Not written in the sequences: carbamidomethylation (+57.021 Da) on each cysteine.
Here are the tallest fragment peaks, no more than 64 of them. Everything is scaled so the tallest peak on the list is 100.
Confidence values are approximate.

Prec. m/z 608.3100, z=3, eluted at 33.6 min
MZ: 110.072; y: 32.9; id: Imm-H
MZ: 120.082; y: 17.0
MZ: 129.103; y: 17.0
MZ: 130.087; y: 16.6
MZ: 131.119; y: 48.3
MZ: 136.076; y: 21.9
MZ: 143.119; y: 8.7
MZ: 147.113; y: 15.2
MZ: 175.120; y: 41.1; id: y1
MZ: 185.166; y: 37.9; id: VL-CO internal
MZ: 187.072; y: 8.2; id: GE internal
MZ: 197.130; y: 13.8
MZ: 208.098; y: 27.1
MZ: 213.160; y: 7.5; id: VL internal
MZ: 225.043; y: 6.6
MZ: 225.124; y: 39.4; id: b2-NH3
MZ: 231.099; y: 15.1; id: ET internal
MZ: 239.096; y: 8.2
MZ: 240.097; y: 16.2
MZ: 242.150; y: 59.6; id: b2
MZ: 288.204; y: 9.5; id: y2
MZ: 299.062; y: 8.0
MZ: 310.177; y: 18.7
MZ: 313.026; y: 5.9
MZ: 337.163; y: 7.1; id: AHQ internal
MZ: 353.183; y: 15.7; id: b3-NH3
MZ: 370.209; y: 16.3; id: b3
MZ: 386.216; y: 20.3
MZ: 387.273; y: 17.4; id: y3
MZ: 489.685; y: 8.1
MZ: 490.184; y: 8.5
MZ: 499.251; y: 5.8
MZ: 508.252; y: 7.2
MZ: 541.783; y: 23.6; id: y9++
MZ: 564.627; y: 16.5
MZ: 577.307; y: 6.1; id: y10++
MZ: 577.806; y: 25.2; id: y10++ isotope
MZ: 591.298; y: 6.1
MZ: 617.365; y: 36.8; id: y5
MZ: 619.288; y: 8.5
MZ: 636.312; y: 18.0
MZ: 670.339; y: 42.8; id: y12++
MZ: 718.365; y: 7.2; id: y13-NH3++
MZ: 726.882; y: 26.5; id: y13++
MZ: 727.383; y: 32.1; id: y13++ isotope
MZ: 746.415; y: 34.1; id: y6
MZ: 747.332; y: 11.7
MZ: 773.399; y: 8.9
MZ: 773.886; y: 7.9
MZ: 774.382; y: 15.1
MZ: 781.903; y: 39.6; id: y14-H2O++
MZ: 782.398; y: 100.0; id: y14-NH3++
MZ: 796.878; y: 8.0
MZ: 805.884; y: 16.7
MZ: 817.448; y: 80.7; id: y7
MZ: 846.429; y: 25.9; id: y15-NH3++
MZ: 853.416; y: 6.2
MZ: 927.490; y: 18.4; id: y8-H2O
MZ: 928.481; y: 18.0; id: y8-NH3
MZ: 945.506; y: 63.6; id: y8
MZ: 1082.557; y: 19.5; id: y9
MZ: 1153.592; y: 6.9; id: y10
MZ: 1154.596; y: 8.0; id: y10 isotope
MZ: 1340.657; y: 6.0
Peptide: LQQLGEAHQAETEVLR at M+1
Reliability: highly likely, 90%
Formula: C77H128N24O27
Calculated monoisotopic mass: 1820.9381 Da
From protein: Nuclear mitotic apparatus protein 1 (NUMA1, Q14980)
Neutral mass: 1821.908 Da (M+1 peak)

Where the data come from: The sample was sourced from Homo sapiens. Digestion of the proteins employed trypsin. Method used for fragmentation: HCD.